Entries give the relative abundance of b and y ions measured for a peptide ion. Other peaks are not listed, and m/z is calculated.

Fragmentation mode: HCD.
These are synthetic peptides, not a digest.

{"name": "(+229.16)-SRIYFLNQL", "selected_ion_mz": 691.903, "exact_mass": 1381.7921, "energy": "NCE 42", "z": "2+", "ms2": [[132.102, 315, "y1"], [260.160, 105, "y2"], [317.202, 140, "b1"], [374.203, 53, "y3"], [375.229, 543, "b4++"], [448.763, 999, "b5++"], [473.303, 473, "b2"], [505.305, 631, "b6++"], [562.327, 999, "b7++"], [586.387, 123, "b3"], [626.356, 158, "b8++"], [749.451, 333, "b4"], [896.519, 526, "b5"], [1009.603, 210, "b6"], [1066.604, 53, "y8"], [1123.646, 298, "b7"]]}

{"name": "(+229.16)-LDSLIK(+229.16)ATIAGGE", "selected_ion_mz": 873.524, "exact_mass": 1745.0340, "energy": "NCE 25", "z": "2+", "ms2": [[262.103, 10, "y3"], [333.140, 40, "y4"], [343.254, 120, "b1"], [446.225, 40, "y5"], [458.281, 450, "b2"], [545.313, 40, "b3"], [547.272, 40, "y6"], [564.873, 170, "b6++"], [600.392, 150, "b7++"], [618.309, 40, "y7"], [650.916, 300, "b8++"], [658.397, 90, "b4"], [707.458, 909, "b9++"], [742.976, 999, "b10++"], [771.481, 549, "b5"], [799.998, 340, "b12++"], [975.567, 120, "y8"], [1088.651, 70, "y9"], [1128.739, 40, "b6"], [1201.735, 20, "y10"], [1288.767, 230, "y11"], [1300.824, 20, "b8"], [1403.794, 70, "y12"], [1413.908, 10, "b9"]]}

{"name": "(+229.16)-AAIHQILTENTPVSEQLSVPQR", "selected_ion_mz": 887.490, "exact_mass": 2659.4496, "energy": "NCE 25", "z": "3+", "ms2": [[175.119, 42, "y1"], [311.697, 42, "b4++"], [372.244, 14, "b2"], [375.727, 527, "b5++"], [400.230, 846, "y3"], [432.269, 583, "b6++"], [485.328, 55, "b3"], [488.811, 458, "b7++"], [499.299, 111, "y4"], [539.335, 180, "b8++"], [586.331, 208, "y5"], [603.856, 278, "b9++"], [620.338, 319, "y11++"], [622.387, 139, "b4"], [660.877, 513, "b10++"], [670.862, 55, "y12++"], [699.415, 97, "y6"], [711.401, 805, "b11++"], [750.446, 83, "b5"], [759.927, 42, "b12++"], [809.462, 125, "b13++"], [827.473, 125, "y7"], [852.978, 42, "b14++"], [863.530, 153, "b6"], [899.471, 14, "y16++"], [917.499, 83, "b15++"], [956.516, 97, "y8"], [976.614, 125, "b7"], [981.528, 153, "b16++"], [1038.070, 194, "b17++"], [1043.548, 278, "y9"], [1077.662, 42, "b8"], [1081.586, 111, "b18++"], [1131.121, 83, "b19++"], [1142.616, 55, "y10"], [1206.704, 55, "b9"], [1239.669, 999, "y11"], [1320.747, 55, "b10"], [1340.717, 125, "y12"], [1421.795, 111, "b11"], [1454.760, 139, "y13"], [1583.802, 69, "y14"], [1684.850, 83, "y15"], [1797.934, 42, "y16"]]}

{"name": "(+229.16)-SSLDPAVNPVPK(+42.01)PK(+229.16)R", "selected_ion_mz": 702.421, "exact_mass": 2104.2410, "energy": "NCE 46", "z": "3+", "ms2": [[175.119, 90, "y1"], [315.218, 10, "y3++"], [317.202, 90, "b1"], [404.234, 150, "b2"], [448.798, 60, "y5++"], [517.318, 130, "b3"], [546.858, 20, "y7++"], [629.430, 70, "y3"], [632.345, 999, "b4"], [729.398, 70, "b5"], [800.435, 250, "b6"], [896.588, 190, "y5"], [899.504, 50, "b7"], [995.656, 10, "y6"], [1013.547, 20, "b8"], [1092.709, 70, "y7"], [1206.752, 30, "y8"]]}

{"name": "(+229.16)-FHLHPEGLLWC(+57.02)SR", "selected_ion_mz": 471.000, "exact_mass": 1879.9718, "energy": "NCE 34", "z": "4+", "ms2": [[175.119, 220, "y1"], [211.594, 30, "y3++"], [262.151, 210, "y2"], [304.634, 60, "y4++"], [361.176, 20, "y5++"], [377.239, 50, "b1"], [382.724, 380, "b4++"], [422.182, 949, "y3"], [431.250, 50, "b5++"], [495.772, 230, "b6++"], [514.298, 200, "b2"], [524.282, 999, "b7++"], [580.824, 659, "b8++"], [608.261, 819, "y4"], [627.382, 330, "b3"], [637.366, 120, "b9++"], [721.345, 80, "y5"], [764.440, 559, "b4"]]}

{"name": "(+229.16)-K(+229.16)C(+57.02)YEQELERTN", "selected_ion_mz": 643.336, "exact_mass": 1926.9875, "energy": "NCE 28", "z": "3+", "ms2": [[133.061, 150, "y1"], [234.108, 280, "y2"], [294.218, 260, "b1++"], [374.233, 280, "b2++"], [390.210, 320, "y3"], [445.222, 20, "y7++"], [455.765, 310, "b3++"], [519.252, 100, "y4"], [520.286, 999, "b4++"], [584.315, 440, "b5++"], [587.428, 30, "b1"], [632.336, 460, "y5"], [648.837, 869, "b6++"], [705.379, 330, "b7++"], [761.379, 150, "y6"], [769.900, 460, "b8++"], [889.437, 170, "y7"], [1018.480, 80, "y8"], [1341.574, 30, "y10"]]}

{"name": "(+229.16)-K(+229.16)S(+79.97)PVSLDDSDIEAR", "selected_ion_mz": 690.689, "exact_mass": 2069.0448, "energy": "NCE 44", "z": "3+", "ms2": [[175.119, 799, "y1"], [246.156, 999, "y2"], [294.218, 310, "b1++"], [375.199, 90, "y3"], [377.717, 60, "b2++"], [403.188, 10, "y7++"], [475.777, 20, "b4++"], [488.283, 559, "y4"], [587.428, 60, "b1"], [603.310, 30, "y5"], [633.349, 10, "b7++"], [690.342, 240, "y6"], [805.369, 150, "y7"], [920.396, 60, "y8"], [1033.480, 30, "y9"], [1120.512, 60, "y10"], [1316.633, 50, "y12"]]}

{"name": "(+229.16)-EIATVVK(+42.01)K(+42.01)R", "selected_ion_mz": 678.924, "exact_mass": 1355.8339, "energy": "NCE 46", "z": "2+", "ms2": [[175.119, 739, "y1"], [345.224, 90, "y2"], [359.213, 999, "b1"], [472.297, 340, "b2"], [515.330, 120, "y3"], [543.334, 400, "b3"], [614.398, 70, "y4"], [644.382, 500, "b4"], [713.467, 40, "y5"], [743.450, 170, "b5"], [814.515, 40, "y6"], [842.518, 70, "b6"], [885.552, 50, "y7"], [998.636, 40, "y8"]]}

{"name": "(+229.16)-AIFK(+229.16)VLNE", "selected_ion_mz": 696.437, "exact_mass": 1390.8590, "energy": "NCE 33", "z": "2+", "ms2": [[148.060, 10, "y1"], [262.103, 70, "y2"], [301.207, 360, "b1"], [375.187, 20, "y3"], [414.291, 280, "b2"], [459.812, 320, "b4++"], [509.347, 659, "b5++"], [561.360, 100, "b3"], [565.889, 999, "b6++"], [622.910, 679, "b7++"], [831.514, 120, "y5"], [918.618, 30, "b4"], [978.582, 200, "y6"], [1017.686, 30, "b5"], [1091.666, 180, "y7"]]}